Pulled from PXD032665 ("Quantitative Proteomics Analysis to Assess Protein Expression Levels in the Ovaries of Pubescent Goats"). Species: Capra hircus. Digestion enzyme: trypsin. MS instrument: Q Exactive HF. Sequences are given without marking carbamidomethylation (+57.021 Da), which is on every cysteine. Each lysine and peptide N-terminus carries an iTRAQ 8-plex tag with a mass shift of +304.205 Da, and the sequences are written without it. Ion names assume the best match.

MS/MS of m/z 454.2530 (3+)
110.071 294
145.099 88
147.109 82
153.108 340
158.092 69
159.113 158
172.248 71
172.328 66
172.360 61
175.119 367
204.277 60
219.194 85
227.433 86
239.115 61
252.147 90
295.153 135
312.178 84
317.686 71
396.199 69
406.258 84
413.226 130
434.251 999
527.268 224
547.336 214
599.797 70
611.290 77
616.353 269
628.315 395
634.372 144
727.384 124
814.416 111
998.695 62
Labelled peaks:
mz,ion
175.119,y1+
312.178,y2+
413.226,y3+
527.268,y4+
628.315,y5+
727.384,y6+
814.416,y7+
434.251,b1+
547.336,b2+
634.372,b3+
158.092,y1-NH3+
295.153,y2-NH3+
396.199,y3-NH3+
611.290,y5-NH3+
616.353,b3-H2O+
406.258,a1+
239.115,internal-TH
110.071,imm H
Match: EISVTNTHR [0.99]
Formula: C50[13C]7H97N18[15N]O19; Calculated mass: 1359.7413 Da; Precursor error: -3.1 ppm; Protein's organism: Capra hircus; Residues the ladder does not order: none